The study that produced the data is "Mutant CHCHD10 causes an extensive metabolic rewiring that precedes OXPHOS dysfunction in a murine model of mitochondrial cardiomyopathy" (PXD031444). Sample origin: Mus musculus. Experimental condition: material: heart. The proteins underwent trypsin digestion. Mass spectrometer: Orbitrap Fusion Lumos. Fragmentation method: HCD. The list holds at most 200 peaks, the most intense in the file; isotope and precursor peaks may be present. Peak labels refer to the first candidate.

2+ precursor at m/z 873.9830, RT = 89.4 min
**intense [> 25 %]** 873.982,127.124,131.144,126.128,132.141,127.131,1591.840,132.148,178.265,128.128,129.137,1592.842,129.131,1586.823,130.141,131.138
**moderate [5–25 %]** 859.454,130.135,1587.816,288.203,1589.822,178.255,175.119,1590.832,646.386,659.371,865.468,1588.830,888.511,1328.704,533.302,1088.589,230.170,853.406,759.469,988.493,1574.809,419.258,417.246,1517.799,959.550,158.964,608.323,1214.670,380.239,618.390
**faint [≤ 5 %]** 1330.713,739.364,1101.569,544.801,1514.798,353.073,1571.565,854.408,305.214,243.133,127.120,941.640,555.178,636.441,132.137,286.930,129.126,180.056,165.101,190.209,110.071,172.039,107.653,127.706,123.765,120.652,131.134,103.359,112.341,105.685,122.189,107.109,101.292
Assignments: reporter at 126.128, reporter at 127.120, reporter at 127.124, reporter at 127.131, reporter at 128.128, reporter at 129.126, reporter at 129.131, reporter at 129.137, reporter at 130.135, reporter at 130.141, reporter at 131.134, reporter at 131.138, reporter at 131.144, reporter at 132.137, reporter at 132.141, reporter at 132.148, y1 at 175.119, internal LQ[Deamidated] at 243.133, y2 at 288.203, cleaved tag at 305.214, y3 at 417.246, b1 at 419.258, b2 at 533.302, a3 at 618.390, b3 at 646.386, y5 at 659.371, b4 at 759.469, y7 at 859.454, precursor-NH3++ at 865.468, precursor++ at 873.982, b5 at 888.511, b6 at 959.550, y8 at 988.493, b7 at 1088.589, y9 at 1101.569, y10 at 1214.670, y11 at 1328.704, b9 at 1330.713
Proposed peptides:
#1 [TMTpro]-NNLLQ[Deamidated]AELEELR (0.99)
Modified residues: a TMTpro tag on the N-terminus and deamidation on Q5
Calculated mass: 1745.9484 Da
Precursor mass error: +1.7 ppm
Share of listed intensity explained: 69%
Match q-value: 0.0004
Observed mass: 1745.951 Da
Residues whose order the peaks leave open: L8-E9